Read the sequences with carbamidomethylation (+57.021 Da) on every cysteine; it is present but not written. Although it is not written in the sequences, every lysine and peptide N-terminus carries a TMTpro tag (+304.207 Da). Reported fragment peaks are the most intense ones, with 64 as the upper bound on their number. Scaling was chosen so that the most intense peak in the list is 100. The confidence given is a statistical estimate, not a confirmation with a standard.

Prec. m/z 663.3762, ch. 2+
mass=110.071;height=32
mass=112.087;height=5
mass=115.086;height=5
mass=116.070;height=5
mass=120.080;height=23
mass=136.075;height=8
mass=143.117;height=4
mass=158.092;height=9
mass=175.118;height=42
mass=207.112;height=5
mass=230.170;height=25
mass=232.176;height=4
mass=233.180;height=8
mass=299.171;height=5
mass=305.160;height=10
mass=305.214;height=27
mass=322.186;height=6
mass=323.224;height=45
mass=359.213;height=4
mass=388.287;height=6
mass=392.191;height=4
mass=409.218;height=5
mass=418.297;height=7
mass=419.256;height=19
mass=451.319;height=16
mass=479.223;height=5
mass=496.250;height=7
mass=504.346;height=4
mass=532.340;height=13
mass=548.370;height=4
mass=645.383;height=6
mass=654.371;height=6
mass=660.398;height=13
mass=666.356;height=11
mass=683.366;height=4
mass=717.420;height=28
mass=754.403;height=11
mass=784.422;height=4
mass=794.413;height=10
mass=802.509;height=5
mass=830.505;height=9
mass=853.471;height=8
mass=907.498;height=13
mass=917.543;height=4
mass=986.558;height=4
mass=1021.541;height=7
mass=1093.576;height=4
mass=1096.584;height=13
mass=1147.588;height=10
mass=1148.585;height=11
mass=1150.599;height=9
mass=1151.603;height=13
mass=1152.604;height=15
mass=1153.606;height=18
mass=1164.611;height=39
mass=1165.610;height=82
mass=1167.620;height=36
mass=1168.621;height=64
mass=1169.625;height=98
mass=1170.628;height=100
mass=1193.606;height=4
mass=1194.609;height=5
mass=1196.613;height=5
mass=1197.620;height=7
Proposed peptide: NLQGISSFR [99%]
Modified residues: only the fixed ones; Intensity explained: 28%; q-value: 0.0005; From protein: Collagen alpha-2(VI) chain (COL6A2, P12110)
Annotation:
mass=110.071;height=32 = none
mass=112.087;height=5 = Imm-R-NH3
mass=115.086;height=5 = none
mass=116.070;height=5 = none
mass=120.080;height=23 = Imm-F
mass=136.075;height=8 = none
mass=143.117;height=4 = none
mass=158.092;height=9 = y1-NH3
mass=175.118;height=42 = y1
mass=207.112;height=5 = none
mass=230.170;height=25 = none
mass=232.176;height=4 = none
mass=233.180;height=8 = none
mass=299.171;height=5 = internal LQG
mass=305.160;height=10 = y2-NH3
mass=305.214;height=27 = whole tag
mass=322.186;height=6 = y2
mass=323.224;height=45 = none
mass=359.213;height=4 = none
mass=388.287;height=6 = none
mass=392.191;height=4 = y3-NH3
mass=409.218;height=5 = y3
mass=418.297;height=7 = none
mass=419.256;height=19 = b1
mass=451.319;height=16 = none
mass=479.223;height=5 = y4-NH3
mass=496.250;height=7 = y4
mass=504.346;height=4 = a2
mass=532.340;height=13 = b2
mass=548.370;height=4 = none
mass=645.383;height=6 = none
mass=654.371;height=6 = prec-H2O(2+)
mass=660.398;height=13 = b3
mass=666.356;height=11 = y6
mass=683.366;height=4 = none
mass=717.420;height=28 = b4
mass=754.403;height=11 = none
mass=784.422;height=4 = none
mass=794.413;height=10 = y7
mass=802.509;height=5 = a5
mass=830.505;height=9 = b5
mass=853.471;height=8 = none
mass=907.498;height=13 = y8
mass=917.543;height=4 = b6
mass=986.558;height=4 = b7-H2O
mass=1021.541;height=7 = none
mass=1093.576;height=4 = none
mass=1096.584;height=13 = none
mass=1147.588;height=10 = none
mass=1148.585;height=11 = none
mass=1150.599;height=9 = none
mass=1151.603;height=13 = none
mass=1152.604;height=15 = none
mass=1153.606;height=18 = none
mass=1164.611;height=39 = none
mass=1165.610;height=82 = none
mass=1167.620;height=36 = none
mass=1168.621;height=64 = none
mass=1169.625;height=98 = none
mass=1170.628;height=100 = none
mass=1193.606;height=4 = none
mass=1194.609;height=5 = none
mass=1196.613;height=5 = none
mass=1197.620;height=7 = none

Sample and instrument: The sample material stems from Homo sapiens. The proteins were cleaved with trypsin. Fragmentation was carried out by HCD, with Orbitrap Exploris 480 as the instrument.